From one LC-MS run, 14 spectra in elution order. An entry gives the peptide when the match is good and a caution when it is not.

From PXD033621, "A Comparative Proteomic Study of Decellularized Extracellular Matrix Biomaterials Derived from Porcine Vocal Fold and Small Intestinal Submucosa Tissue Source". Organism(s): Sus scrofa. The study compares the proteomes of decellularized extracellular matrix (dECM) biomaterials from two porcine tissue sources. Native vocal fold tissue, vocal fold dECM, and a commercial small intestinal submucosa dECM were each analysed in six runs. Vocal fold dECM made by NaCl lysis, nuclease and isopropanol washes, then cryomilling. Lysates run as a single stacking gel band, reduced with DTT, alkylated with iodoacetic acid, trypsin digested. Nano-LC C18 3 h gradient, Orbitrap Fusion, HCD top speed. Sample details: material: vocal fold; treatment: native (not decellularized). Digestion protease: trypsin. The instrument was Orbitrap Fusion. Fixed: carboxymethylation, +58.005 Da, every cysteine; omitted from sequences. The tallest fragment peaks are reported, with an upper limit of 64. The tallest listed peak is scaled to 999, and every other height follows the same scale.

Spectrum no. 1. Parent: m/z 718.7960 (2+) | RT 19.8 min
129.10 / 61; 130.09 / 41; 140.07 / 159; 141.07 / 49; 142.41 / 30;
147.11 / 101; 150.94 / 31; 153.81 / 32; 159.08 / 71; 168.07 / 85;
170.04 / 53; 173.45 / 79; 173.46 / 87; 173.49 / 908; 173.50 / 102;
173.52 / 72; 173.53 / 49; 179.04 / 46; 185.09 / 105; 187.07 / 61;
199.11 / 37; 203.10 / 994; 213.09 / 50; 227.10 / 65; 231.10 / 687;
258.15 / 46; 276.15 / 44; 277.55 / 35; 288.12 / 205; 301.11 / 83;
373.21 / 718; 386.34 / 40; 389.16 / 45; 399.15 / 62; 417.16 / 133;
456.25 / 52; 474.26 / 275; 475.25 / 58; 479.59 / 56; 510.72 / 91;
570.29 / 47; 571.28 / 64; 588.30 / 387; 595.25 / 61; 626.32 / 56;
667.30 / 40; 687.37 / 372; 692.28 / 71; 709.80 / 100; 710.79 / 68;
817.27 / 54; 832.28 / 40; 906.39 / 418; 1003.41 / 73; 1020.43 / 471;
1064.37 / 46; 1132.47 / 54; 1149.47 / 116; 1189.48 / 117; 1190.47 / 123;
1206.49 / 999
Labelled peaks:
129.10  y1-H2O
130.09  y1-NH3
147.11  y1
288.12  b3
399.15  b4-H2O
417.16  b4
510.72  y9++
709.80  precursor-H2O++
1003.41  y9-NH3
1020.43  y9
1149.47  y10
Best hit: TDAEDNCLTDPGK
Probability correct: 0.85
Formula: C56H89N15O27S | Error: +0.1 ppm | Bond coverage: 3 of 12 | Measured neutral mass: 1435.577 Da | Order taken from the database: T1-A3, D5-G12

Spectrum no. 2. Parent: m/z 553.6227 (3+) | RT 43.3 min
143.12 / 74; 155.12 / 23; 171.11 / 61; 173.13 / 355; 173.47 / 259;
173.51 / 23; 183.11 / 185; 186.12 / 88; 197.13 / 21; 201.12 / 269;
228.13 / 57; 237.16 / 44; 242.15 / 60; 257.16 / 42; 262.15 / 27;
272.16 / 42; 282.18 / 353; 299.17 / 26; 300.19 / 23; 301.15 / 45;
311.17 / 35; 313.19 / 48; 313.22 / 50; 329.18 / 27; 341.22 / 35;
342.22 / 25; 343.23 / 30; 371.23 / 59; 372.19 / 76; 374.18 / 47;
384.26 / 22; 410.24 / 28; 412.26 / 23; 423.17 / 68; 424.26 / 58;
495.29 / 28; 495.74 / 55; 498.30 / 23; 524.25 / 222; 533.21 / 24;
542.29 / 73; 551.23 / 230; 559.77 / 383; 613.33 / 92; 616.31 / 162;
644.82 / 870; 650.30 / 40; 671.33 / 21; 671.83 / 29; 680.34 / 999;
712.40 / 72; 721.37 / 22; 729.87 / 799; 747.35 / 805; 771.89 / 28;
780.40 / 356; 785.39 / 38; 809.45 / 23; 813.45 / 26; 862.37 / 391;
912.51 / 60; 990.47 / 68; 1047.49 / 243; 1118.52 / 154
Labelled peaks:
143.12  internal VA-CO
171.11  internal VA
173.13  a2
183.11  b2-H2O
186.12  internal GK
197.13  internal PV
201.12  b2
228.13  internal VQ
242.15  internal AGL
257.16  internal AGK
262.15  y2
272.16  internal TVA
282.18  b3-H2O
299.17  internal GLAG
300.19  b3
301.15  internal GKD
313.19  internal AGLA
329.18  internal TVAG
341.22  internal VAGL
343.23  a4
371.23  b4
372.19  internal AGKD
374.18  y6++
410.24  b5-H2O
423.17  y3
495.74  y8++
524.25  y9++
533.21  y4-H2O
551.23  y4
559.77  y10++
616.31  y11++
644.82  y12++
650.30  y5
671.33  y13-H2O++
671.83  y13-NH3++
680.34  y13++
721.37  y14-NH3++
729.87  y14++
747.35  y6
771.89  y15-NH3++
780.40  y15++
862.37  y7
912.51  b10
990.47  y8
1047.49  y9
1118.52  y10
Best hit: VTVAGLAGKDPVQCSR
Probability correct: 0.99
Formula: C69H119N21O24S | Error: +0.3 ppm | Bond coverage: 14 of 15 | Measured neutral mass: 1657.846 Da | Order taken from the database: S15-R16

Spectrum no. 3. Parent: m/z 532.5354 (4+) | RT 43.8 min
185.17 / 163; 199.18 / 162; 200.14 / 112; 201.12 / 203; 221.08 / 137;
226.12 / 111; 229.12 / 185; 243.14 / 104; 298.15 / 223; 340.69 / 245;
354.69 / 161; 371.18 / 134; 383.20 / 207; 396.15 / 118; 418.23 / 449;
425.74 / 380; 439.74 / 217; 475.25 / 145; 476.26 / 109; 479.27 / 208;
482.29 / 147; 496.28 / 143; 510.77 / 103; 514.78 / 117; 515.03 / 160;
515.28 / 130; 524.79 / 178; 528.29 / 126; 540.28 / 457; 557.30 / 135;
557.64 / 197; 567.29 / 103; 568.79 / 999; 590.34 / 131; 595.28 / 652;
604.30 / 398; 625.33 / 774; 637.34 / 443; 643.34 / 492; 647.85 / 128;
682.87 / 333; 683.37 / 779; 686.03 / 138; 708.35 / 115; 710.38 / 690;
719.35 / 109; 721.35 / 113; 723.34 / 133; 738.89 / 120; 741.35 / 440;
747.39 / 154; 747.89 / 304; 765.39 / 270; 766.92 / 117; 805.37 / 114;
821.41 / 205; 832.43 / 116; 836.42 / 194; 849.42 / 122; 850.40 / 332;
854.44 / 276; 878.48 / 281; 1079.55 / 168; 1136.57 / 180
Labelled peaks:
200.14  b2
226.12  internal PQ
298.15  b5++
354.69  b6++
371.18  y7++
383.20  b7++
396.15  internal EEH
418.23  y4
439.74  b8++
476.26  internal PQLH
496.28  b9++
514.78  y19++++
515.03  y19++++ 13C
515.28  y19++++ 13C2
524.79  b10++
528.29  precursor-NH3++++
540.28  y10++
557.30  y16+++
557.64  y16+++ 13C
567.29  a5
568.79  y11++
595.28  b5
604.30  y6
625.33  y12++
643.34  y18+++
686.03  y19+++
710.38  y14++
723.34  y7-H2O
741.35  y7
765.39  b7
766.92  y15++
836.42  y8-H2O
854.44  y8
878.48  b8
1079.55  y10
1136.57  y11
Best hit: AKEEHLGILGPQLHADVGDK
Probability correct: 0.99
Formula: C93H151N27O30 | Error: +0.2 ppm | Bond coverage: 13 of 19 | Measured neutral mass: 2126.112 Da | Order taken from the database: P11-Q12, A15-D16, V17-K20

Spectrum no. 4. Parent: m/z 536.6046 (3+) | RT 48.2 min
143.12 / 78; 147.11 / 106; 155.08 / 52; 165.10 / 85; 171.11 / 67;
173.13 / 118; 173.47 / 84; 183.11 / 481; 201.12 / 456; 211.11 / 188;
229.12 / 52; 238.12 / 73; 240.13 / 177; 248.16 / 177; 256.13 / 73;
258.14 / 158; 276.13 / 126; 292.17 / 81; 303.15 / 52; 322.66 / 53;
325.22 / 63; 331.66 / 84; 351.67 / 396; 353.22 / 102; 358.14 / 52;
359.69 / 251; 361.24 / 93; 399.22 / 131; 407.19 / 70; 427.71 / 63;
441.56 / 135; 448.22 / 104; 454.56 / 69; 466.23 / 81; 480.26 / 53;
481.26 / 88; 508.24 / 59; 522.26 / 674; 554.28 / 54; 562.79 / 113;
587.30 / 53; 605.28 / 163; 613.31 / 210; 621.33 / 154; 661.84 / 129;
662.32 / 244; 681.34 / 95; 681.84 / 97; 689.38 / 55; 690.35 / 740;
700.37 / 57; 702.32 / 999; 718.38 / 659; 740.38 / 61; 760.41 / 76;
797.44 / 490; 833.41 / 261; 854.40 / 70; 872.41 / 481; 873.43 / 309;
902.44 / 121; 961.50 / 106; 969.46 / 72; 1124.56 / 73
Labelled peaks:
147.11  y1
155.08  internal GP
201.12  a2
211.11  b2-H2O
229.12  b2
238.12  internal GPT-H2O
248.16  y2
256.13  internal GPT
258.14  a3
292.17  internal YK
358.14  internal PVC
359.69  y6++
361.24  y3
407.19  internal YKD
441.56  y11+++
466.23  b5-H2O
481.26  y8++
508.24  internal TYKD
522.26  y4
562.79  y9++
613.31  y10++
621.33  y5
661.84  y11++
681.34  y12-H2O++
681.84  y12-H2O++ 13C
690.35  y12++
700.37  y6-H2O
718.38  y6
833.41  y7
872.41  b8-H2O
961.50  y8
969.46  b9-H2O
1124.56  y9
Best hit: EVGPTYKDPVCLTK
Probability correct: 0.99
Formula: C71H114N16O24S | Error: +0.4 ppm | Bond coverage: 12 of 13 | Measured neutral mass: 1606.792 Da | Order taken from the database: E1-V2

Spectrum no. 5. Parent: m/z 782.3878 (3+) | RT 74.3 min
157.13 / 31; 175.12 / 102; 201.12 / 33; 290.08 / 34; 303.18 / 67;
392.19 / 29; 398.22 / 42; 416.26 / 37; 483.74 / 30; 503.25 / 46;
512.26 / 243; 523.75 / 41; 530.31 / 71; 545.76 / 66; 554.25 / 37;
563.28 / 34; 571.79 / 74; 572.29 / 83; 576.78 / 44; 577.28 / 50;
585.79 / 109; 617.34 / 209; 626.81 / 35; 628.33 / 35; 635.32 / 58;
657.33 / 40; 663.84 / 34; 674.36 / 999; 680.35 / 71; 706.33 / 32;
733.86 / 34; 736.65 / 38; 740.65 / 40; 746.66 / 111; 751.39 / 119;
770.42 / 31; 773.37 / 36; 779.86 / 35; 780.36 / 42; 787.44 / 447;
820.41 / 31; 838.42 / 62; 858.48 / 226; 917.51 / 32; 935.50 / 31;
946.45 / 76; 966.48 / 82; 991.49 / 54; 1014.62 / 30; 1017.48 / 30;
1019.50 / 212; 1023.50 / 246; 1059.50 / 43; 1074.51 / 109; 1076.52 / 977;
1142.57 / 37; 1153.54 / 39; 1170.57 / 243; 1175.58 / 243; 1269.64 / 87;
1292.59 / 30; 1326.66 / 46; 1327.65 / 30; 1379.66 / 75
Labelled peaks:
175.12  y1
290.08  internal GCA
303.18  y2
398.22  b3
416.26  y3
483.74  b9++
503.25  b10-H2O++
512.26  b4
530.31  y4
576.78  b11-H2O++
577.28  b11-H2O++ 13C
585.79  b11++
617.34  y5
626.81  b12-NH3++
635.32  b12++
657.33  y6-NH3
663.84  b13++
674.36  y6
680.35  b6
751.39  b7
770.42  y7-NH3
779.86  b15++
780.36  b15++ 13C
787.44  y7
820.41  b8-H2O
838.42  b8
858.48  y8
966.48  b9
1019.50  y9
1023.50  b10
1059.50  y10-NH3
1076.52  y10
1142.57  a11
1153.54  b11-NH3
1170.57  b11
1175.58  y11
1269.64  b12
1326.66  b13
Best hit: FLHNPAASQGFVGCALGSNIQR
Probability correct: 0.99
Formula: C102H157N31O31S | Error: +1.4 ppm | Bond coverage: 18 of 21 | Measured neutral mass: 2344.142 Da | Order taken from the database: F1-H3, P5-A6

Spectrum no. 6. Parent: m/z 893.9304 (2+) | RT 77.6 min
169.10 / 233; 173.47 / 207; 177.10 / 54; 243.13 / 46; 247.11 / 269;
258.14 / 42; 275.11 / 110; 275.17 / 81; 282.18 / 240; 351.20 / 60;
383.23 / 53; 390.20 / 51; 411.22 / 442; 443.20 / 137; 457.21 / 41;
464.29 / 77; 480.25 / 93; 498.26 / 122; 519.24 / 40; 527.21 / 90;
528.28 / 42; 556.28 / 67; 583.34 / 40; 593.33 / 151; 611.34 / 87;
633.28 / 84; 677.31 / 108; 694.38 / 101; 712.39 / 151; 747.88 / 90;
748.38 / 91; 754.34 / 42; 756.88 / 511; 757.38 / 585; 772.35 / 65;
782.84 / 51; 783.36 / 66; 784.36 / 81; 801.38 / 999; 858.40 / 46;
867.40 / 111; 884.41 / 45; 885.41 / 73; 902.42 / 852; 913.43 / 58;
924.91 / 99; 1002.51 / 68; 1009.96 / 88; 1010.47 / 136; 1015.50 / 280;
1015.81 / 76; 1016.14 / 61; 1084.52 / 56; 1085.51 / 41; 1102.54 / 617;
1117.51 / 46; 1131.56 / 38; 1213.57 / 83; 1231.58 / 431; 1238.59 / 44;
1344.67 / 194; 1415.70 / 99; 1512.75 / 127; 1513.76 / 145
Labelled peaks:
169.10  internal PA
243.13  internal LE
247.11  a2
258.14  y2-NH3
275.11  b2
275.17  y2
282.18  internal IPA
383.23  internal ITPA
390.20  y3
411.22  internal PALE
443.20  b4
498.26  internal PALES
519.24  y4
527.21  internal PANED
528.28  a5
556.28  b5
611.34  internal PALESI
633.28  y5
747.88  y14-H2O++
748.38  y14-H2O++ 13C
754.34  b7-H2O
756.88  y14++
757.38  y14++ 13C
772.35  b7
783.36  y7-H2O
801.38  y7
884.41  y8-H2O
885.41  precursor-NH3++
902.42  y8
1015.50  y9
1084.52  y10-H2O
1085.51  y10-NH3
1102.54  y10
1213.57  y11-H2O
1231.58  y11
1344.67  y12
1415.70  y13
1512.75  y14
1513.76  y14 13C
Best hit: CIPALESITPANEDQK
Probability correct: 0.99
Formula: C75H123N19O29S | Error: +0.4 ppm | Bond coverage: 12 of 15 | Measured neutral mass: 1785.846 Da | Order taken from the database: C1-I2, P10-A11, Q15-K16

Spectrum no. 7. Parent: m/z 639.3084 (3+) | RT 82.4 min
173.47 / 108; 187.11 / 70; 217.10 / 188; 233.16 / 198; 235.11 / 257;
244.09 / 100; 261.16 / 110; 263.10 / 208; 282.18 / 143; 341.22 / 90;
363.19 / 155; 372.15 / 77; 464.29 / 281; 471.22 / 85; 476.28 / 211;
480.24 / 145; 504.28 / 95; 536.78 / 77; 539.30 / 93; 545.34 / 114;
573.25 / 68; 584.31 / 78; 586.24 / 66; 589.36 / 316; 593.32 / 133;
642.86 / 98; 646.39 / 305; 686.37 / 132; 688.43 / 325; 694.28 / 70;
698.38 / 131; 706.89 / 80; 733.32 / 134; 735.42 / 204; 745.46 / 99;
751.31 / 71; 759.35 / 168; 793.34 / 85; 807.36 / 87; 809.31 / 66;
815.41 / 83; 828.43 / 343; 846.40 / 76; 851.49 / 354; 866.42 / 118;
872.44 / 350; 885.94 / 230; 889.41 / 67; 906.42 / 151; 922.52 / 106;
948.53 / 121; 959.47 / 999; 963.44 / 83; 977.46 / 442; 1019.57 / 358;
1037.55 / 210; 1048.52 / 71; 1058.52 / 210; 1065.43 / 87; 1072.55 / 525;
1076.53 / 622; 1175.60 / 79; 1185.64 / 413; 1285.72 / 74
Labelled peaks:
363.19  y3
476.28  y4
589.36  y5
688.43  y6
751.31  b6
851.49  y7
922.52  y8
1037.55  y9
1065.43  b9
Best hit: GQKCEFQDAYVLLSEK
Probability correct: 0.99
Formula: C84H130N20O29S | Error: +0.0 ppm | Bond coverage: 8 of 15 | Measured neutral mass: 1914.903 Da | Order taken from the database: G1-F6, S14-K16

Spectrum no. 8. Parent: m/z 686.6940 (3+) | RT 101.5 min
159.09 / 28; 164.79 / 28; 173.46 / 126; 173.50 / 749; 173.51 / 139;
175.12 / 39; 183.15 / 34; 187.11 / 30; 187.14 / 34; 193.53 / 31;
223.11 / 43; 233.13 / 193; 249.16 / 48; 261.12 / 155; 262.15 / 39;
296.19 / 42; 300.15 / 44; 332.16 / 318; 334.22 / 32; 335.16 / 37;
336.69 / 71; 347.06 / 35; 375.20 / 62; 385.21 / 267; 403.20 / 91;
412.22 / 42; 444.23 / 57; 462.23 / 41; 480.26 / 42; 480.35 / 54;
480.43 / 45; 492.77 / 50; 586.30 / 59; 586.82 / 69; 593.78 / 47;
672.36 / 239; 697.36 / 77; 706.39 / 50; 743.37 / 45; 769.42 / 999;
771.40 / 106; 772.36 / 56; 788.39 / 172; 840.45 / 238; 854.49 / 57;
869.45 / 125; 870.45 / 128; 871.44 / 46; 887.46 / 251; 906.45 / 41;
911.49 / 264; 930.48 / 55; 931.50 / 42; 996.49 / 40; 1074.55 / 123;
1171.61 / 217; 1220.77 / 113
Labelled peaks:
175.12  y1
223.11  y4-NH3++
233.13  internal PY-CO
261.12  internal PY
262.15  y2
332.16  internal PYA
336.69  y6++
385.21  y7++
403.20  internal PYAA
412.22  y8-NH3++
462.23  y4
586.30  y11++
672.36  y6
769.42  y7
788.39  b7
840.45  y8
869.45  b8-H2O
870.45  b8-H2O 13C
887.46  b8
911.49  y9
1074.55  y10
1171.61  y11
Best hit: QVDQFLGVPYAAPPLAESR
Probability correct: 0.99
Formula: C94H144N24O28 | Error: +1.0 ppm | Bond coverage: 10 of 18 | Measured neutral mass: 2057.060 Da | Order taken from the database: Q1-G7, P14-L15, A16-E17

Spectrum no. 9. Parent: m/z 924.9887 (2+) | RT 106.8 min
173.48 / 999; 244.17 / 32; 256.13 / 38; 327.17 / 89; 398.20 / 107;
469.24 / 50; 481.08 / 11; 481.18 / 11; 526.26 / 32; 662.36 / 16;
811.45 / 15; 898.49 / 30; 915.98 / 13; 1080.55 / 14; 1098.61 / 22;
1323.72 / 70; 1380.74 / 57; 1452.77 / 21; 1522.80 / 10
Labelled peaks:
244.17  y2
256.13  b3
327.17  b4
398.20  b5
469.24  b6
526.26  b7
662.36  y13++
811.45  y7
898.49  y8
915.98  precursor-H2O++
1098.61  y10
1323.72  y13
1380.74  y14
1522.80  y16
Best hit: [Acetyl]-AAAAAAGPGASLSPDELLPK
Probability correct: 0.90
Formula: C81H133N21O28 | Error: -0.0 ppm | Bond coverage: 9 of 19 | Measured neutral mass: 1847.963 Da | Order taken from the database: A1-A3, P8-A10, S11-L12, P14-L18, P19-K20

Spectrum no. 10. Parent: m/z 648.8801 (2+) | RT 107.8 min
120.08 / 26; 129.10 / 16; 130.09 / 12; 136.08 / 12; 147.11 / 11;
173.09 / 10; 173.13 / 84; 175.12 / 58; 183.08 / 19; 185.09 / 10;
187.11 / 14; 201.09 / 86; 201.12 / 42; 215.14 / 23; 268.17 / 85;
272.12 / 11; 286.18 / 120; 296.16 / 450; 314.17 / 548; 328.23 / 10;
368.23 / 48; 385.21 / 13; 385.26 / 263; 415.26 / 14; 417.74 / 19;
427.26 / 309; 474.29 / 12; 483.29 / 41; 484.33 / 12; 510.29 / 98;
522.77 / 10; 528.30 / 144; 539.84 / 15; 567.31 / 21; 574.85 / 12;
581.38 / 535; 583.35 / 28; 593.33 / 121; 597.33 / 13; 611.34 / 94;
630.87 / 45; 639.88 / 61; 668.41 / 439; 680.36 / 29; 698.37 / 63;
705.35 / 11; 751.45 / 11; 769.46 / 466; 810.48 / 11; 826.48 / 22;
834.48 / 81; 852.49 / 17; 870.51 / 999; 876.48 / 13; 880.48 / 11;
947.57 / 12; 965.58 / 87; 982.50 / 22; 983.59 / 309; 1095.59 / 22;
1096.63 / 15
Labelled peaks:
173.09  a2
173.13  internal SL-CO
175.12  y1
183.08  b2-H2O
185.09  internal SP
201.09  b2
201.12  internal SL
215.14  internal LT
286.18  a3
296.16  b3-H2O
314.17  b3
368.23  y3-NH3
385.21  internal TSPV
385.26  y3
415.26  internal SLLT
427.26  b4
483.29  y9-H2O++
510.29  b5-H2O
528.30  b5
539.84  y10-H2O++
581.38  y5
583.35  y11-H2O++
611.34  b6-H2O
639.88  precursor-H2O++
668.41  y6
698.37  b7-H2O
751.45  y7-H2O
769.46  y7
852.49  y8-H2O
870.51  y8
965.58  y9-H2O
983.59  y9
Best hit: [Acetyl]-ASLLTTSPVPIR
Probability correct: 0.99
Formula: C58H101N15O18 | Error: +0.6 ppm | Bond coverage: 8 of 11 | Measured neutral mass: 1295.746 Da | Order taken from the database: A1-S2, P8-V9, P10-I11

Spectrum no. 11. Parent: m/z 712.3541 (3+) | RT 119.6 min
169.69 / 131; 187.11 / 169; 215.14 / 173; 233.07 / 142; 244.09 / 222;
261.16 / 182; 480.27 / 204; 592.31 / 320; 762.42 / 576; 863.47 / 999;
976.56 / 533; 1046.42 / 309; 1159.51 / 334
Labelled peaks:
215.14  internal LT
244.09  b2
261.16  y2
480.27  y9-NH3++
592.31  y5
762.42  y7
863.47  y8
976.56  y9
1046.42  b10
1159.51  b11
Best hit: DQGMTNINDGLLTGISMLNK
Probability correct: 0.90
Formula: C88H151N25O32S2 | Error: +0.3 ppm | Bond coverage: 7 of 19 | Measured neutral mass: 2134.040 Da | Order taken from the database: D1-Q2, G3-G10, G14-I15, S16-L18, N19-K20

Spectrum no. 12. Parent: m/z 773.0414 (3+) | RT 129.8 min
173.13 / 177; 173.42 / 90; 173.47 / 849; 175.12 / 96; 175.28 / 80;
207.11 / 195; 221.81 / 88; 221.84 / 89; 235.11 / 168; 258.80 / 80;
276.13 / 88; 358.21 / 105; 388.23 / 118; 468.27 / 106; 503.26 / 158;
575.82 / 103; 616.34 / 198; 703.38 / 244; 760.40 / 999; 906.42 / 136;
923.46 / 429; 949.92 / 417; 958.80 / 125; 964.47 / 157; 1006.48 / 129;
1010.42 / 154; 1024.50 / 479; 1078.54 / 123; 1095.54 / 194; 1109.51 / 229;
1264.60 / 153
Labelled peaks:
175.12  y1
207.11  a2
235.11  b2
276.13  internal FQ
388.23  y3
503.26  y4
616.34  y5
703.38  y6
760.40  y7
906.42  y8-NH3
923.46  y8
1006.48  y9-H2O
1010.42  b9
1024.50  y9
1095.54  y10
Best hit: SFEANAFQDVLATYGSLDNVR
Probability correct: 0.99
Formula: C102H153N27O35 | Error: +0.1 ppm | Bond coverage: 11 of 20 | Measured neutral mass: 2316.102 Da | Order taken from the database: S1-F2, E3-D9, V10-L11, N19-V20

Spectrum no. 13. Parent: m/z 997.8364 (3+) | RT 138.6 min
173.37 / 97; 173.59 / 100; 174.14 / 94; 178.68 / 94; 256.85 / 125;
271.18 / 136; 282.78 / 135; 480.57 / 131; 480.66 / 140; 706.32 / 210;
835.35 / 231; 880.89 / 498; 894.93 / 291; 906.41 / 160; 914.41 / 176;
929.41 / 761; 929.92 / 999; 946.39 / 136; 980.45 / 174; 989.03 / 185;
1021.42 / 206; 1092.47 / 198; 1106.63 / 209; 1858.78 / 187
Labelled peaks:
271.18  y2-NH3
706.32  y5
835.35  y6
880.89  y14++
929.41  y15++
929.92  y15++ 13C
1092.47  y8
Best hit: AAGVPAAGLVLITPPPLCEAAWEQECLR
Probability correct: 0.60
Measured neutral mass: 2990.487 Da

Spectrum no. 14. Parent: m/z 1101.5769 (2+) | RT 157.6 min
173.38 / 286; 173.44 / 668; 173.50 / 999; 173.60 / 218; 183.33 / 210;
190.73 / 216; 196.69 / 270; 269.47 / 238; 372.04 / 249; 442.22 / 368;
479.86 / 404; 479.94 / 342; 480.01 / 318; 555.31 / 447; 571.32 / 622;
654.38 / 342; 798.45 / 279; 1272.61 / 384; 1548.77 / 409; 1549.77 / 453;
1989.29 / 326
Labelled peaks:
442.22  b4
555.31  b5
571.32  y5
654.38  b6
798.45  y7
1272.61  y11
1548.77  y13
1549.77  y13 13C
Best hit: DVLNLVYLCEALNLPEVAR
Probability correct: 0.90
Formula: C98H160N24O31S | Error: -0.4 ppm | Bond coverage: 6 of 18 | Measured neutral mass: 2201.139 Da | Order taken from the database: D1-N4, Y7-L8, C9-L12, N13-L14, P15-R19